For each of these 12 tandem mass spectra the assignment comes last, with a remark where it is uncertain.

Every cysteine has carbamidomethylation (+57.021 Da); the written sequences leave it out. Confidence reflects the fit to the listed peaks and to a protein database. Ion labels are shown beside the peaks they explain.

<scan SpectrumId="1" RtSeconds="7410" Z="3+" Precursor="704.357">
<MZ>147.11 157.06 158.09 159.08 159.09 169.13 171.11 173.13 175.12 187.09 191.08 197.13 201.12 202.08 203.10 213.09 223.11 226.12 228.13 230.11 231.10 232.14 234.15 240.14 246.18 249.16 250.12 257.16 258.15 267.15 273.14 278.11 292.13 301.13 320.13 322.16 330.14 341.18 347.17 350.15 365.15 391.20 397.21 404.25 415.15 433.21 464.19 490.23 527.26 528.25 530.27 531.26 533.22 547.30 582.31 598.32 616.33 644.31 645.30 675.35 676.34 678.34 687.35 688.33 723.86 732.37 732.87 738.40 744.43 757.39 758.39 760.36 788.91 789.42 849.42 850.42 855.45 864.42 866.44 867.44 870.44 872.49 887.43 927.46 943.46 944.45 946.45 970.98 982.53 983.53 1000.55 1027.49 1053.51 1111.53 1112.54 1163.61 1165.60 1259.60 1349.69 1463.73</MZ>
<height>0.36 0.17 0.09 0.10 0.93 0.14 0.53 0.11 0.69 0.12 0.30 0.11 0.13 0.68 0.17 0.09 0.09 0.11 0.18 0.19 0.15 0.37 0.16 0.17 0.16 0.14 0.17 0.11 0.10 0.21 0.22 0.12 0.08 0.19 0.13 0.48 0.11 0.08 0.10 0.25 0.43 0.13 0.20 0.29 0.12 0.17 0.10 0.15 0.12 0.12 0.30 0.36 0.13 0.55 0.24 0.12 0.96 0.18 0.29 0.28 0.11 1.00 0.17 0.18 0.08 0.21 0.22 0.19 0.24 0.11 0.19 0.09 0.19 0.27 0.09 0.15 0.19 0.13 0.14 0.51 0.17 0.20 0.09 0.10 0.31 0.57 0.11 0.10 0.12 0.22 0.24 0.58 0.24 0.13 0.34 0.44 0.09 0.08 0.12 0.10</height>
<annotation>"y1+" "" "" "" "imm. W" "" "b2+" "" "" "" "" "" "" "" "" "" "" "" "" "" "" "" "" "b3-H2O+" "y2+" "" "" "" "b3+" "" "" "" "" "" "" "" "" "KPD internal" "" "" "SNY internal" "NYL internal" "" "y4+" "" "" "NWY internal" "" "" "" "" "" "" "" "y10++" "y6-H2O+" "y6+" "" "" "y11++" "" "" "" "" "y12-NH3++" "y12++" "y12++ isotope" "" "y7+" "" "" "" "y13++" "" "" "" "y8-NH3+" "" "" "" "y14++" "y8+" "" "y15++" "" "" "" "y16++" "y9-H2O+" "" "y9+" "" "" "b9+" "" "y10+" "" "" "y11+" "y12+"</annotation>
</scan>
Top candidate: GISNYLNWYQQKPDGTVK
Certainty: near certain, 99%
Elemental formula: C96H143N25O29; Monoisotopic mass: 2110.0484 Da; Explained intensity: 34%; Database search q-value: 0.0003; Observed mass: 2110.049 Da

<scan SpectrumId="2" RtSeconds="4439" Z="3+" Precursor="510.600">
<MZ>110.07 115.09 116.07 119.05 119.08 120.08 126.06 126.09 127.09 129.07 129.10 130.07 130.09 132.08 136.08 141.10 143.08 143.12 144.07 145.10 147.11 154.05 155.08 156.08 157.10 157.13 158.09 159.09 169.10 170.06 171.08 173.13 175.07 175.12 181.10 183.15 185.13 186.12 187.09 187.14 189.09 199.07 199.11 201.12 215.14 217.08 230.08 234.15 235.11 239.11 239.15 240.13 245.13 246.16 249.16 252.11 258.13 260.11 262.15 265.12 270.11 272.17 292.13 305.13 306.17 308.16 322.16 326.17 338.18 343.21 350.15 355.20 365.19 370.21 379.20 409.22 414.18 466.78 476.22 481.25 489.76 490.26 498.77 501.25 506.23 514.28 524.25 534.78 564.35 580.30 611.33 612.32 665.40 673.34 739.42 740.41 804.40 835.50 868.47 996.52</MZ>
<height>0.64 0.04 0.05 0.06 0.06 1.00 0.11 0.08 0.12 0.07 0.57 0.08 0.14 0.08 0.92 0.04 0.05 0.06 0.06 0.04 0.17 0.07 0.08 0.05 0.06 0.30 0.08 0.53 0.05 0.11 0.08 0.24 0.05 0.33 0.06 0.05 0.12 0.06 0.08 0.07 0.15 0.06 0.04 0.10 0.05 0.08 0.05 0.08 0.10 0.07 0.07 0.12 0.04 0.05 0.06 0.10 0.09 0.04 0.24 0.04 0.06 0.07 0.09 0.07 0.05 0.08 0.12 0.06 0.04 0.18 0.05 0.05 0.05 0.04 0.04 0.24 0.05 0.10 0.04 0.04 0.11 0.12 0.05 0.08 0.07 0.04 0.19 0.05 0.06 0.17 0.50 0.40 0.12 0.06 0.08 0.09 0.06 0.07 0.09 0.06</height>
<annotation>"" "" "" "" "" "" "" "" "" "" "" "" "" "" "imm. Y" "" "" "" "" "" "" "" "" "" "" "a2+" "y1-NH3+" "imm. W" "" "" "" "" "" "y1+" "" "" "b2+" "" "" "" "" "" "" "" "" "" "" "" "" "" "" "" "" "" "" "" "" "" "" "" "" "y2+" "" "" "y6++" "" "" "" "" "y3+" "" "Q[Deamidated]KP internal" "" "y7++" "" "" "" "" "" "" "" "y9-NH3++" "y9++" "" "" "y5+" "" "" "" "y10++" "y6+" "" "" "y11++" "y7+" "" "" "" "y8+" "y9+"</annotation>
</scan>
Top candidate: LAWYQQ[Deamidated]KPGNAPR
Certainty: very likely, 85%
Competing matches: LAWYQ[Deamidated]QKPGNAPR, long shot, 15%
Positional isomers that this scan does not fully resolve.
Elemental formula: C70H104N20O19; Monoisotopic mass: 1528.7787 Da; Explained intensity: 31%; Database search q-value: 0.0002; Observed mass: 1528.778 Da

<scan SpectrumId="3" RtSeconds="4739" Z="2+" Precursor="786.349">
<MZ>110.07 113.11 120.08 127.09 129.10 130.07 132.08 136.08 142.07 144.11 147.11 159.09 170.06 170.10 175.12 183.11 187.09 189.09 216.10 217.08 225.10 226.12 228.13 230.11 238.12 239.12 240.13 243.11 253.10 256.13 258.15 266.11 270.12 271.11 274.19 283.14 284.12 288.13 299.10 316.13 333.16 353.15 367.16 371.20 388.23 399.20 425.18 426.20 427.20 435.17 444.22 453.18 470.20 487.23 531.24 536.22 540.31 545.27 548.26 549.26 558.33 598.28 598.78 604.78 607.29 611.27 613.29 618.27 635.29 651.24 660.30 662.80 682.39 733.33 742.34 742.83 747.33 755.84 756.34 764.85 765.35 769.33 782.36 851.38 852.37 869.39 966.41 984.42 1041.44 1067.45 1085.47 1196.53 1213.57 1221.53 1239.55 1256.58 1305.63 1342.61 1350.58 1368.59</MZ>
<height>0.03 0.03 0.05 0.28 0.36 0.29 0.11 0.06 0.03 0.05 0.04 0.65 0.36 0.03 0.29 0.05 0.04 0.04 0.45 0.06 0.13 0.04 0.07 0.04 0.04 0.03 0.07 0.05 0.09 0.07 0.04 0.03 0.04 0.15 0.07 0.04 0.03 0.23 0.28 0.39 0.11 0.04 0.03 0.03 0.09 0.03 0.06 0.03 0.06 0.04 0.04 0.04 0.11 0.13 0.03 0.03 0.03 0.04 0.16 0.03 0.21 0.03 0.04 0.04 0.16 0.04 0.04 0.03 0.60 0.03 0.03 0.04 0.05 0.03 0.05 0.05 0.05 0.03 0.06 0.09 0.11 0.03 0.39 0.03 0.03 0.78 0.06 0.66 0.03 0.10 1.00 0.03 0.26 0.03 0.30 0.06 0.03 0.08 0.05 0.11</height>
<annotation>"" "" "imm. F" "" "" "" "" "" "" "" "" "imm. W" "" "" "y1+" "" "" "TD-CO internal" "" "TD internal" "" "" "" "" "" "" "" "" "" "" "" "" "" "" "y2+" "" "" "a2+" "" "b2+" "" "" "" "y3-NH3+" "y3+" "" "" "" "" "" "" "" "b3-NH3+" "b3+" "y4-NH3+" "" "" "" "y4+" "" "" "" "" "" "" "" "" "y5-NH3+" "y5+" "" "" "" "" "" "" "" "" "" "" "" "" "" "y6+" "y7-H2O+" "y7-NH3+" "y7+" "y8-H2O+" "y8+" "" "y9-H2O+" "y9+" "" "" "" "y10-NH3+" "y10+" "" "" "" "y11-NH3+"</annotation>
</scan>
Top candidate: WEK[Carbamyl]TDSFSCNVR
Certainty: very likely, 90%
Elemental formula: C66H98N20O23S; Monoisotopic mass: 1570.6834 Da; Explained intensity: 53%; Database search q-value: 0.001; Observed mass: 1570.683 Da

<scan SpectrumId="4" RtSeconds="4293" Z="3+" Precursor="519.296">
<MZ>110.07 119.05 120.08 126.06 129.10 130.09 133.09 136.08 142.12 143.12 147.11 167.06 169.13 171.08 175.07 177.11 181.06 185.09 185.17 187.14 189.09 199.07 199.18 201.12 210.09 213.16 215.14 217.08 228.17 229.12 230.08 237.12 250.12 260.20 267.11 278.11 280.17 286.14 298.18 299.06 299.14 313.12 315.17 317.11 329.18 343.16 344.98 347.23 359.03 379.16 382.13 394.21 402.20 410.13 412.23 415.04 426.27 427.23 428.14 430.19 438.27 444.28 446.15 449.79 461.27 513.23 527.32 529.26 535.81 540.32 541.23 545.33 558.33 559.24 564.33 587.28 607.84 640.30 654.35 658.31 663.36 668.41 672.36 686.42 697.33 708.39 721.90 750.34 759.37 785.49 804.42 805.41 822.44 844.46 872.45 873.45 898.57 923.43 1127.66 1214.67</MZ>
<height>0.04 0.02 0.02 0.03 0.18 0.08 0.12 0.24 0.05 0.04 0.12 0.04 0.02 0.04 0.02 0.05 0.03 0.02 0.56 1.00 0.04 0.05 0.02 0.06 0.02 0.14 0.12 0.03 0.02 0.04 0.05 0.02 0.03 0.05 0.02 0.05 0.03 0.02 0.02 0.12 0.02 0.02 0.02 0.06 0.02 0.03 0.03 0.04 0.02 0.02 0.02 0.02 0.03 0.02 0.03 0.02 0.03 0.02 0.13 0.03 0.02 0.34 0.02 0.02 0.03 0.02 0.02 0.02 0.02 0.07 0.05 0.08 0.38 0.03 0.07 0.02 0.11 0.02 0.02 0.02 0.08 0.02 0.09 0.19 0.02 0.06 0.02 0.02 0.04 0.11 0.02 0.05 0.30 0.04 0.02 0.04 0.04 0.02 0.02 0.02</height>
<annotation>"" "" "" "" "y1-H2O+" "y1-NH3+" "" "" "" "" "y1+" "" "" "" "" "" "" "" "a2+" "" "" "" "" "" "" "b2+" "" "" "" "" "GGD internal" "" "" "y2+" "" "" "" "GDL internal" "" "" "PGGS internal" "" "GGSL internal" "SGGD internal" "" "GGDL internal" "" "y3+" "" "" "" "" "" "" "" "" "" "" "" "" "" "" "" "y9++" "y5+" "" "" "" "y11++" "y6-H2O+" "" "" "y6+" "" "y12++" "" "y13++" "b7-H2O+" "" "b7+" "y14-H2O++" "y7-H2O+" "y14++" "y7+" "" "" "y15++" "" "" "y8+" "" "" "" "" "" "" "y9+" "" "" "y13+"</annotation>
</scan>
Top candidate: LVESGGDLVKPGGSLK
Certainty: near certain, 99%
Elemental formula: C68H118N18O23; Monoisotopic mass: 1554.8617 Da; Explained intensity: 39%; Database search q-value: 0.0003; Observed mass: 1554.866 Da

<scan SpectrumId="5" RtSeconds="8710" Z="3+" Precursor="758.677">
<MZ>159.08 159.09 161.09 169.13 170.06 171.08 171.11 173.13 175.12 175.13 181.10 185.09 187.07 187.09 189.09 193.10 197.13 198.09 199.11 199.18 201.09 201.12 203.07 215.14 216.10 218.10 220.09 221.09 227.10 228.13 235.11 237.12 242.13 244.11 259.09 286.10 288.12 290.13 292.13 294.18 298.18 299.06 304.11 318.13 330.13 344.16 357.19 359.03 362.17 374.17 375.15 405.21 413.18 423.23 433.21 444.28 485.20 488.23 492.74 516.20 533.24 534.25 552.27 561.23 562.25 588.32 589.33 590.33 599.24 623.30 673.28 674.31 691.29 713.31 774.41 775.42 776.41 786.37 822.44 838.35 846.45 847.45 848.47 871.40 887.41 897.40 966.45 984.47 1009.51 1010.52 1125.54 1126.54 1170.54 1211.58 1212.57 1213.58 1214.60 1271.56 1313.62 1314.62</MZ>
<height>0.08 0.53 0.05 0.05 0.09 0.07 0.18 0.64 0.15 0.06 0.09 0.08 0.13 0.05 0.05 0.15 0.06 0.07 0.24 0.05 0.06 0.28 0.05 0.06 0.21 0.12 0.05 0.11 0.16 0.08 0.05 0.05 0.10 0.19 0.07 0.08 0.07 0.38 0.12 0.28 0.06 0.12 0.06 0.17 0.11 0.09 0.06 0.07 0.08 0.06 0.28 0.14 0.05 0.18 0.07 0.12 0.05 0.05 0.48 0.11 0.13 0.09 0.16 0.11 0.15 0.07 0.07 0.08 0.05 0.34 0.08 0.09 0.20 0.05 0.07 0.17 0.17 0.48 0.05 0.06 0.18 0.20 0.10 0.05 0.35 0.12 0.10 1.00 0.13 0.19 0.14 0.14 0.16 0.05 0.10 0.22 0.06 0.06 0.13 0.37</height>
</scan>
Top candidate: unknown
Observed mass: 2273.009 Da

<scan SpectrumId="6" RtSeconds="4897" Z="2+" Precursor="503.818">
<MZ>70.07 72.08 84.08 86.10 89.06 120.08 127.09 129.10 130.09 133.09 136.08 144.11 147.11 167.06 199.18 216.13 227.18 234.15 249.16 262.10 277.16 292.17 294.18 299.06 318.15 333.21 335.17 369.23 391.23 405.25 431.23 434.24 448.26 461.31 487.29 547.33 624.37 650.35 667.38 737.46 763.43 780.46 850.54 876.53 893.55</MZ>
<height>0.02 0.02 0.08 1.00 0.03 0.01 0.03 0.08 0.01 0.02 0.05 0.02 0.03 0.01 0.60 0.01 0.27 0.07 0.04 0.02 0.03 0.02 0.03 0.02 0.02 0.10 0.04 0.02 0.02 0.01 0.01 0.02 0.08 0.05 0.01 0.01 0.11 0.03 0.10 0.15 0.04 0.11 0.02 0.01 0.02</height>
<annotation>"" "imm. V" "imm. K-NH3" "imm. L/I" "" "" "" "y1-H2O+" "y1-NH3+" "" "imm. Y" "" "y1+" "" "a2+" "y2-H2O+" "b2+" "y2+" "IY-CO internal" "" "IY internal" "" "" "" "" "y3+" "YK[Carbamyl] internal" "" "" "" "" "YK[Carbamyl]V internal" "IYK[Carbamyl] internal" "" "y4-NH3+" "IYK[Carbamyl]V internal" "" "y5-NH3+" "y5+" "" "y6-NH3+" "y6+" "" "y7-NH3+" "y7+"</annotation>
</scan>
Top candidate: LLIYK[Carbamyl]VSK
Certainty: likely, 80%
Observed mass: 1005.621 Da

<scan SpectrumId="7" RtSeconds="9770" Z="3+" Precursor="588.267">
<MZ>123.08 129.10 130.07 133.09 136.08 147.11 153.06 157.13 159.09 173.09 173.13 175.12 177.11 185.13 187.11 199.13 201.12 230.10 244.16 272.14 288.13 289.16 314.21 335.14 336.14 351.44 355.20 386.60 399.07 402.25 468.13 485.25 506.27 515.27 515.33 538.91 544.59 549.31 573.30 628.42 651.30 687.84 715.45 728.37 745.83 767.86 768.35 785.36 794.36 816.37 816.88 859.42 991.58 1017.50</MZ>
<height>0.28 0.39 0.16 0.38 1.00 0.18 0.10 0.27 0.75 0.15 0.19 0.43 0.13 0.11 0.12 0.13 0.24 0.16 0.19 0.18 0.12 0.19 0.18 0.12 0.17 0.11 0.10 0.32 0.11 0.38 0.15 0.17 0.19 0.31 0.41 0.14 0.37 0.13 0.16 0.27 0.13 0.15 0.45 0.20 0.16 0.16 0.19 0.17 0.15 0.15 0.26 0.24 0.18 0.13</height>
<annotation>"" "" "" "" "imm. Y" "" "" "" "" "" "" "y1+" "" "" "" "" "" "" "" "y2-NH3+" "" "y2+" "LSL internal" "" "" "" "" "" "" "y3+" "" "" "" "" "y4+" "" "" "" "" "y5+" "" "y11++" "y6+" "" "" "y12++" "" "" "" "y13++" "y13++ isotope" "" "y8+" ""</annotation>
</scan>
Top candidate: MPCTEDYLSLILNR, carrying a potassium ion in place of a proton (+37.956 Da) at an undetermined site
Certainty: very likely, 90%
Protein: Albumin (ALB, P02769); Residues: 469-482; Observed mass: 1761.779 Da

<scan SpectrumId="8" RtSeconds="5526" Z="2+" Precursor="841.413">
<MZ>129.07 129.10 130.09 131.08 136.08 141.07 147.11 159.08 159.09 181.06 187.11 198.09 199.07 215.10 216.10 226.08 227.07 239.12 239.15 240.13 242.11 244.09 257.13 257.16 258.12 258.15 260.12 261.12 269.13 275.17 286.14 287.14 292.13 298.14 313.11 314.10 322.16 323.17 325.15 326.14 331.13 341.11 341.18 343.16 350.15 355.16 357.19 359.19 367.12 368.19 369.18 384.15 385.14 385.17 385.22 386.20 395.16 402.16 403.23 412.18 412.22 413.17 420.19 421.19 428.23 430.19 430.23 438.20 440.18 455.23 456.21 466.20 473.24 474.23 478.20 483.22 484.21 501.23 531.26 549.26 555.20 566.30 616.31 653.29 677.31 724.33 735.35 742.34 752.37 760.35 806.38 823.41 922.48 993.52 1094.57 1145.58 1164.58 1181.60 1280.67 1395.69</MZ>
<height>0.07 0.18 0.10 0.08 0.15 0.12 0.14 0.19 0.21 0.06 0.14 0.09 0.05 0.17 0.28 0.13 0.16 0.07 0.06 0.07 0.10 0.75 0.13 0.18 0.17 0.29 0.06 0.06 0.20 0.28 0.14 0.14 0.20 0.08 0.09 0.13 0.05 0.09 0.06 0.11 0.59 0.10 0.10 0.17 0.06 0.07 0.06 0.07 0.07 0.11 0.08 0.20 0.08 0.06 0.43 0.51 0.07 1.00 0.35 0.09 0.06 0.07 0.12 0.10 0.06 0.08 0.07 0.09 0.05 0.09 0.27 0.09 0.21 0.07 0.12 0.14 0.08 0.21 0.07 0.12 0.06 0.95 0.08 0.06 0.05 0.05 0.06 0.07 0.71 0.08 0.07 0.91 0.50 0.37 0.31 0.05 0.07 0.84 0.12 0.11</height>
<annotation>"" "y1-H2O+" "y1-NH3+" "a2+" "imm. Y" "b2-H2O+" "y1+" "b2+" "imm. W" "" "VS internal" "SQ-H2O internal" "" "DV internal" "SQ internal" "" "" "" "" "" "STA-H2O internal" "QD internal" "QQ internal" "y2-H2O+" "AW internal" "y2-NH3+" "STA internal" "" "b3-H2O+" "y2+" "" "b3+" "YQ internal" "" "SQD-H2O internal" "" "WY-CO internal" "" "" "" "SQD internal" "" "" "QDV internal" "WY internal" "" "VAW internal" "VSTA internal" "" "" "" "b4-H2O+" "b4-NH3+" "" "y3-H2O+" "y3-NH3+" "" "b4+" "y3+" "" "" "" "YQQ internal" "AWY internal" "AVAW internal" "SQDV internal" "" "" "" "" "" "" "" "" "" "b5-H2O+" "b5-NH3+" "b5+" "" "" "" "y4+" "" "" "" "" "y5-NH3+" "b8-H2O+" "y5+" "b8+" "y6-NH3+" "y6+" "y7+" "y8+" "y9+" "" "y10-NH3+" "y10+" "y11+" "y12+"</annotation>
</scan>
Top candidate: ASQDVSTAVAWYQQK
Certainty: near certain, 99%
Elemental formula: C74H112N20O25; Monoisotopic mass: 1680.8107 Da; Explained intensity: 79%; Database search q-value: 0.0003; Observed mass: 1680.811 Da

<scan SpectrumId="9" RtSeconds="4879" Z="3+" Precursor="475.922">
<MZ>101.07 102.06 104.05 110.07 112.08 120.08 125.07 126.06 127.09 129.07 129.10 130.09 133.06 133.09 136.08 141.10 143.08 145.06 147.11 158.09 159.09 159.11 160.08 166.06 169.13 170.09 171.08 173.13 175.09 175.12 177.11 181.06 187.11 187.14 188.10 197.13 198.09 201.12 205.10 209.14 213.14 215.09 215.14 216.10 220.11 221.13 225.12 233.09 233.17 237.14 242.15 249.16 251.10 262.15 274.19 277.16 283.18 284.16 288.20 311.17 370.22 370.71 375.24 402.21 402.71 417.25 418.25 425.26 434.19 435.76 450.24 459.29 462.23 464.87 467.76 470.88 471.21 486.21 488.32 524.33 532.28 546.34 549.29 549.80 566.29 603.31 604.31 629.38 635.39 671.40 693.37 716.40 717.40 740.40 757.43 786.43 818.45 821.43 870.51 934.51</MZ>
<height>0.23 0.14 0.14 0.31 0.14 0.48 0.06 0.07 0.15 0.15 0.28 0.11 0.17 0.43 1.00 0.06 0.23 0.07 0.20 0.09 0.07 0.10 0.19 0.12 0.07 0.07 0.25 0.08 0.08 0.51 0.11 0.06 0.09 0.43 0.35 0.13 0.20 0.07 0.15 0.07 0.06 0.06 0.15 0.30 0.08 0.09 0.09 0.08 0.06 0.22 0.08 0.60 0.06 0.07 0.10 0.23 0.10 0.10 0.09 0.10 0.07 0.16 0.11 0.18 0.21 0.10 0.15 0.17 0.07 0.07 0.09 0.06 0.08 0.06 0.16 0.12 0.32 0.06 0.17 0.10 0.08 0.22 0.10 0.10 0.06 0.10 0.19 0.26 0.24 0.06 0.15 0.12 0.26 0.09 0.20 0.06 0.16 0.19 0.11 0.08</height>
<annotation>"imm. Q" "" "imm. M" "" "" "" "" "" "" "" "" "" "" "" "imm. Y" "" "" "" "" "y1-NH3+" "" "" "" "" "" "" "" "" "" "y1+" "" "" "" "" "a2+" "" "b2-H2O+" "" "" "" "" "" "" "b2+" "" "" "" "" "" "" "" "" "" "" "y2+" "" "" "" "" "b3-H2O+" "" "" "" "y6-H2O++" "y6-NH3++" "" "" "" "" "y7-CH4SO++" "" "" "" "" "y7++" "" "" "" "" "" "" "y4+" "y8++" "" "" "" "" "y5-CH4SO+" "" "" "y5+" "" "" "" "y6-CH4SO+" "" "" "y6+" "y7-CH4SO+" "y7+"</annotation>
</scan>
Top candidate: NTLYLQM[Oxidation]TK[Carbamyl]VR
Certainty: likely, 75%
Observed mass: 1424.744 Da

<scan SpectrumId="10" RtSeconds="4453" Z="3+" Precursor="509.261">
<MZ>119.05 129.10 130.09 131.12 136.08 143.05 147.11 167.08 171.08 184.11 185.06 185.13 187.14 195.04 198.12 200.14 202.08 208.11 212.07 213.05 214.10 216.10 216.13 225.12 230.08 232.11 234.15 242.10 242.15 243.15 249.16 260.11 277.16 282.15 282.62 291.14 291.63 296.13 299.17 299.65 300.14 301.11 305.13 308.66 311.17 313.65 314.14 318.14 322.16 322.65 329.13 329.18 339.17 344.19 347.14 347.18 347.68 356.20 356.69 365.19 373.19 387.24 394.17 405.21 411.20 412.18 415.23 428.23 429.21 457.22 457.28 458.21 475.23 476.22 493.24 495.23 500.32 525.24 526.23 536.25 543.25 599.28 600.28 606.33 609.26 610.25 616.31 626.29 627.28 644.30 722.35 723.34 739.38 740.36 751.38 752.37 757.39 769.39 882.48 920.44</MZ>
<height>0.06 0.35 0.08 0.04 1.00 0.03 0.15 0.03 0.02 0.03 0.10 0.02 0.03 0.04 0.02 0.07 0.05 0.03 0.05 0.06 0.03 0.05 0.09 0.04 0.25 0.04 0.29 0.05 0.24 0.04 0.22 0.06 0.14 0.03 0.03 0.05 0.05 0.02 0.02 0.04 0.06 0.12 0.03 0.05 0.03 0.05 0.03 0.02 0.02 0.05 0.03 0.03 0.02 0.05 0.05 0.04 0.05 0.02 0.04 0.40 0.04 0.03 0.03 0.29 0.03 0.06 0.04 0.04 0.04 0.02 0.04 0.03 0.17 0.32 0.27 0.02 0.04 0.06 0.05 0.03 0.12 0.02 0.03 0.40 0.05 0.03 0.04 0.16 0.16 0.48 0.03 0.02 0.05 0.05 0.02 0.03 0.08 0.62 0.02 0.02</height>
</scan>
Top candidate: not identified
Observed mass: 1524.761 Da

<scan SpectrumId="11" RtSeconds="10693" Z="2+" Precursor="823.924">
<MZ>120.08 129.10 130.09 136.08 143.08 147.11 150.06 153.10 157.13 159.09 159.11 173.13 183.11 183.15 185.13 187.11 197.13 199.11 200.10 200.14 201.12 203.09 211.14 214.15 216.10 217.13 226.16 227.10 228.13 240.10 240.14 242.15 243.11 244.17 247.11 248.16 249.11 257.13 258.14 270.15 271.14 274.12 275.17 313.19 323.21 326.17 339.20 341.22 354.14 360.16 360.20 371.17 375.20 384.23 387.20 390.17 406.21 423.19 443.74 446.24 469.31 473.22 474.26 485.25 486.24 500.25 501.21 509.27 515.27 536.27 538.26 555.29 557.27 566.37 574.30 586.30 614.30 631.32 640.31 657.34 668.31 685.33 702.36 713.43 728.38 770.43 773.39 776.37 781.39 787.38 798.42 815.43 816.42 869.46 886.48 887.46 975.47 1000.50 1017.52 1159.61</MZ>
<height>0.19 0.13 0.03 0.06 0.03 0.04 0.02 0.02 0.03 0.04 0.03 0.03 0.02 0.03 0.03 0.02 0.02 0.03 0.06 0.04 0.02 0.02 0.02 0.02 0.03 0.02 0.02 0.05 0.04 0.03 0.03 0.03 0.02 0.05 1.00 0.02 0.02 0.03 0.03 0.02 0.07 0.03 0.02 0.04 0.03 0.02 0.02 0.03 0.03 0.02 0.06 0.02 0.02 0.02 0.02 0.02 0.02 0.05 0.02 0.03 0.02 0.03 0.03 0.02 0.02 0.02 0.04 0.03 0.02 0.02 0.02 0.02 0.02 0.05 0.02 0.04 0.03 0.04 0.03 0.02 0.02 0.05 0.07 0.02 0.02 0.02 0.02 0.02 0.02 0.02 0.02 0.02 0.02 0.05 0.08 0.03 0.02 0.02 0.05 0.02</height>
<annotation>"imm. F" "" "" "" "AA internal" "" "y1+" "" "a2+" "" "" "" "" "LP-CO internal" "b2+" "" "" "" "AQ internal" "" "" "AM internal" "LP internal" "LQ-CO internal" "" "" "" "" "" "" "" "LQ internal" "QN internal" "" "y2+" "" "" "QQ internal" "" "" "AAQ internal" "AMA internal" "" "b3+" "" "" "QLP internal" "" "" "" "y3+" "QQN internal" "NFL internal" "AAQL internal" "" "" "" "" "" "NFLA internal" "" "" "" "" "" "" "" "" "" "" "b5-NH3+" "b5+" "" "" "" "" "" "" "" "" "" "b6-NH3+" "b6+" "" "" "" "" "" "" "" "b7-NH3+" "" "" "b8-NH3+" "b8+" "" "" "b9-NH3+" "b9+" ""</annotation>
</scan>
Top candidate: ALQQNFLAMAAQLPM
Certainty: near certain, 99%
Elemental formula: C73H119N19O20S2; Monoisotopic mass: 1645.8320 Da; Explained intensity: 54%; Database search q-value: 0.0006; Protein: AT-rich interactive domain-containing protein 3A (ARID3A, Q99856); Residues: 477-491; Observed mass: 1645.833 Da

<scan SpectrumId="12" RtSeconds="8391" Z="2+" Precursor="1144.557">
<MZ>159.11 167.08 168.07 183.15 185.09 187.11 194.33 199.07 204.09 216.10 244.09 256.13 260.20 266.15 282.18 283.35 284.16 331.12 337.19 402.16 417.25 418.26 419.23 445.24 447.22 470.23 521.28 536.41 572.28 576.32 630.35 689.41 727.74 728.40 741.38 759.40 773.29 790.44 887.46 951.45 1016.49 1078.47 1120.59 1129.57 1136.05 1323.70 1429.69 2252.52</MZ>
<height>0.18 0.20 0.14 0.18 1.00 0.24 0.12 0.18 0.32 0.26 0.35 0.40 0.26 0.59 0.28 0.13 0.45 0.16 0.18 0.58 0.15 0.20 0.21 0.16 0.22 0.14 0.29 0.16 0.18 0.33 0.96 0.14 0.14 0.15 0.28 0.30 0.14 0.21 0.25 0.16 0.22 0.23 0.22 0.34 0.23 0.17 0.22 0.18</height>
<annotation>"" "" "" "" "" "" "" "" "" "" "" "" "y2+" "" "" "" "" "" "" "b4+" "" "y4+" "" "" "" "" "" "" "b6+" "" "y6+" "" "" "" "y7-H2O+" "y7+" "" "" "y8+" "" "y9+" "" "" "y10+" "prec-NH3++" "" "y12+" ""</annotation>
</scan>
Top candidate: ASQDIGSSLNWLQ[Deamidated]QEPDGTIK
Certainty: very likely, 95%
Competing matches: ASQDIGSSLNWLQQ[Deamidated]EPDGTIK, long shot, 5%
Positional isomers that this scan does not fully resolve.
Elemental formula: C98H154N26O37; Monoisotopic mass: 2287.0968 Da; Explained intensity: 31%; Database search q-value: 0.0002; Observed mass: 2287.099 Da

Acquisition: enzyme=trypsin. Instrument: Q Exactive HF; fragmentation: HCD.